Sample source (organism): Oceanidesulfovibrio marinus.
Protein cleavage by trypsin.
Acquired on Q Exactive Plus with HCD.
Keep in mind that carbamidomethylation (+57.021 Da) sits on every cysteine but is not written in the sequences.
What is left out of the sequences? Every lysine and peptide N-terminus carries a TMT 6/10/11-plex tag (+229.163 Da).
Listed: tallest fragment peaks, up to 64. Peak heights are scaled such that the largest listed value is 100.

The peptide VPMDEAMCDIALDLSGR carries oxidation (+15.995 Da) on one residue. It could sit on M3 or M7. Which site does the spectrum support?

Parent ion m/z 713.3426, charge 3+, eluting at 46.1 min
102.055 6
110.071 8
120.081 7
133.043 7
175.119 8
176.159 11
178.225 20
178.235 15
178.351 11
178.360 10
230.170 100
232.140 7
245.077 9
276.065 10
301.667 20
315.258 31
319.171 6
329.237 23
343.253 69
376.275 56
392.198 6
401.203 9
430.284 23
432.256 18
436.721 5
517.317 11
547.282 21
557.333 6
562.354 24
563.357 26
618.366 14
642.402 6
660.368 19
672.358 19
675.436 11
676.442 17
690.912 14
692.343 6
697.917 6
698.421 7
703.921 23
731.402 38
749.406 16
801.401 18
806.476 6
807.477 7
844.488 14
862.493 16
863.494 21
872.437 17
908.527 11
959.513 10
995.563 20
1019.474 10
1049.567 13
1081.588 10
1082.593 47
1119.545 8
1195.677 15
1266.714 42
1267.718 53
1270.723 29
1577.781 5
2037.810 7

The peptide is VPMDEAM[Oxidation]CDIALDLSGR; the site is M7. Looking at b4 at 672.358, b5 at 801.401 and b6 at 872.437, the match is with M7, not with M3.

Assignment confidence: 0.99
Assigned peaks: 230.170 = intact tag; 731.402 = y7; 329.237 = b1; 547.282 = y5; 672.358 = b4; 660.368 = y6; 801.401 = b5; 432.256 = y4; 872.437 = b6; 844.488 = y8; 959.513 = y9; 1019.474 = b7; 1119.545 = y10; 175.119 = y1; 232.140 = y2; 133.043 = immonium C(cam); 557.333 = b3; 102.055 = immonium E; 319.171 = y3